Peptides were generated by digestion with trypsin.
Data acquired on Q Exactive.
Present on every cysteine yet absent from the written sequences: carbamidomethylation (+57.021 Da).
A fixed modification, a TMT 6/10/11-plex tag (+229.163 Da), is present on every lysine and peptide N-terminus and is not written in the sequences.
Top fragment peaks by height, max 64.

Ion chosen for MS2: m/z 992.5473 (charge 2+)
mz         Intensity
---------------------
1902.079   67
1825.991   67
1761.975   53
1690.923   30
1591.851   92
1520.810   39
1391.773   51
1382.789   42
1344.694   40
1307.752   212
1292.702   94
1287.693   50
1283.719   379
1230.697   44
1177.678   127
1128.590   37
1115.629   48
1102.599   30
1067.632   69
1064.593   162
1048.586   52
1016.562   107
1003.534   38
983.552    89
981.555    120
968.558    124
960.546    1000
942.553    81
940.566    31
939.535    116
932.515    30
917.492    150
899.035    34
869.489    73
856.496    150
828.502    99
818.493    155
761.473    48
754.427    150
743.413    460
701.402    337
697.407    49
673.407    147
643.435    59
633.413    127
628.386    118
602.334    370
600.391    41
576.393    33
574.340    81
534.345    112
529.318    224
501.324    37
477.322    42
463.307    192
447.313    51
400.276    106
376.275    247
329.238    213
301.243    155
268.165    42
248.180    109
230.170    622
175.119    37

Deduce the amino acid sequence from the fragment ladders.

With a charge of 2+, the precursor at m/z 992.5473 amounts to 1983.080 Da as a neutral molecule.

Take water plus a proton (19.018) as the start and read the y series from the C-terminus:
y1 376.275: +357.257 = K(+229.16)
y2 463.307: +87.032 = S
y3 576.393: +113.086 = L/I
y4 633.413: +57.020 = G
y5 761.473: +128.060 = Q
y6 818.493: +57.020 = G
y7 981.555: +163.062 = Y
y8 1128.590: +147.035 = M(+15.99)
From the last y ion up to MH+: 855.50 = a gap, not read here

b series (read from the N-terminus; start 1.007, a proton):
b1 329.238: +328.231 = V with the terminal +229.16
b2 400.276: +71.038 = A
b3 529.318: +129.042 = E
b4 628.386: +99.068 = V
b5 743.413: +115.027 = D
b6 856.496: +113.083 = L/I
b7 1003.534: +147.038 = M(+15.99)

For the matched peptide, VAEVDIM(ox)YGQGISK, the calculated mass is 1983.075 Da. Telling L from I takes more than these masses.

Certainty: 99%
Annotated peaks:
376.275	y1
463.307	y2
576.393	y3
633.413	y4
761.473	y5
818.493	y6
981.555	y7
1128.590	y8
329.238	b1
400.276	b2
529.318	b3
628.386	b4
743.413	b5
856.496	b6
1003.534	b7
1064.593	y8-CH4SO
1177.678	y9-CH4SO
1292.702	y10-CH4SO
1391.773	y11-CH4SO
1520.810	y12-CH4SO
1591.851	y13-CH4SO
939.535	b7-CH4SO
1102.599	b8-CH4SO
1344.694	b11-CH4SO
301.243	a1
501.324	a3
600.391	a4
828.502	a6
960.546	prec-CH4SO^2+
230.170	tag ion